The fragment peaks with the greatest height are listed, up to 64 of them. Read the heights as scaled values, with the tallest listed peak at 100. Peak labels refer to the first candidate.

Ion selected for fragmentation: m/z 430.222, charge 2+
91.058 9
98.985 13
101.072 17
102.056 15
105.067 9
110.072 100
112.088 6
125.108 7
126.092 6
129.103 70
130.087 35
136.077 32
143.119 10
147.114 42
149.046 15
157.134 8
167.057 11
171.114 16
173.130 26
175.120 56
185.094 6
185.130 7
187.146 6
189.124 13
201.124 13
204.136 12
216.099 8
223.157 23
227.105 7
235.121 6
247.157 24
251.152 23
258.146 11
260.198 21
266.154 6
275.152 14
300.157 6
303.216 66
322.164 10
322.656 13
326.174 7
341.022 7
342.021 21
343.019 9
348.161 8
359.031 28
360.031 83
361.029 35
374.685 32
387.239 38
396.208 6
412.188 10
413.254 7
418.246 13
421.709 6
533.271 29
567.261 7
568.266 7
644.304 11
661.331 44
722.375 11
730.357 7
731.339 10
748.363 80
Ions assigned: 102.056 (imm E), 110.072 (imm H), 129.103 (y1-H2O), 130.087 (y1-NH3), 136.077 (imm Y), 147.114 (y1), 235.121 (b2), 348.161 (b6-H2O²⁺), 421.709 (p-NH3²⁺), 722.375 (y6)
Candidate peptides:
#1 HPEVYSK (uncertain, 40%)
#2 HLM[Oxidation]SDLK (outside chance, 10%)
More than one sequence is compatible with the scan.
Precursor neutral mass: 858.429 Da

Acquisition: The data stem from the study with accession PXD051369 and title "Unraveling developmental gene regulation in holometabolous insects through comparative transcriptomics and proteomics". The sample was taken from Bombyx mori. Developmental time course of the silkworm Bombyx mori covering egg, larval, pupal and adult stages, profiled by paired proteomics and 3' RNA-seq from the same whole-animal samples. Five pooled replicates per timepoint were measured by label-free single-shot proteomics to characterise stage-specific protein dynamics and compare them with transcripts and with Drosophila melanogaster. Recorded for this sample: material: whole animal; time: egg, freshly laid (white); stage: egg. Proteolytic enzyme: trypsin. How were the spectra acquired? On Orbitrap Exploris 480, using HCD.